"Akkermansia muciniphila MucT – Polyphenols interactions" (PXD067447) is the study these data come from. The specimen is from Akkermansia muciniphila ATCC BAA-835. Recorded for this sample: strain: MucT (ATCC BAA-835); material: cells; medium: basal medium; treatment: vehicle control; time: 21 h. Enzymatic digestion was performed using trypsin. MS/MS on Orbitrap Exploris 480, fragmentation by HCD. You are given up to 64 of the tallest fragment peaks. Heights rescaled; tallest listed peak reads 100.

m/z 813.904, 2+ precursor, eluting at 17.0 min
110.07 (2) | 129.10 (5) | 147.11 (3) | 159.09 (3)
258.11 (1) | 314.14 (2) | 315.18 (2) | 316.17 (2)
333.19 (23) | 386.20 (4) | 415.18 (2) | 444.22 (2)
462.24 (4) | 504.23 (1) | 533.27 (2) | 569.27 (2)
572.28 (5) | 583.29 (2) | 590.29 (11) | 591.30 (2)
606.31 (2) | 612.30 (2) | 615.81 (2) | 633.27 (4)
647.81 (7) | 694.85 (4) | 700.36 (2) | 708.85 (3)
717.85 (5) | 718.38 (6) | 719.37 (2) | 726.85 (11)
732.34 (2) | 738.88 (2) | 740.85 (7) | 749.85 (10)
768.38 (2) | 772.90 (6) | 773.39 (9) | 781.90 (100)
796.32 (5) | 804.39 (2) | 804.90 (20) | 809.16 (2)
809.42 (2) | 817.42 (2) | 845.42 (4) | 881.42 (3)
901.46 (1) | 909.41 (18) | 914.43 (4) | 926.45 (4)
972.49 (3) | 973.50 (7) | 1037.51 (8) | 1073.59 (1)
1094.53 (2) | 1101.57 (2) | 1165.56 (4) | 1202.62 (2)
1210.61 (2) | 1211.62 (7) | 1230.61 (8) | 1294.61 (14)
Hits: {"RAM[Oxidation]EEYIKGAEWK": "confident, 99%"}
Modified residues: oxidation on M3; Chemical formula: C72H111N19O22S; Calculated mass: 1625.7872 Da; Backbone bonds with an ion: 9 of 12; Protein: Uncharacterized protein (Amuc_1656, B2UM31); Residues: 87-99; Measured neutral mass: 1625.793 Da
Ions assigned: y1-H2O 129.10, y1 147.11, W immonium 159.09, internal GAE 258.11, y2-H2O 315.18, y2-NH3 316.17, y2 333.19, internal KGAE 386.20, y3-H2O 444.22, y3 462.24, b4 504.23, y4 533.27, y5-H2O 572.28, b10++ 583.29, y5 590.29, b5 633.27, b11++ 647.81, y12-H2O++ 726.85, b12-NH3++ 732.34, b12++ 740.85, precursor-CH4SO++ 781.90, b6 796.32, precursor-H2O++ 804.90, b7-CH4SO 845.42, a7 881.42, b7 909.41, b8 1037.51, b9 1094.53, b10-CH4SO 1101.57, b10 1165.56, b11-CH4SO 1230.61, b11 1294.61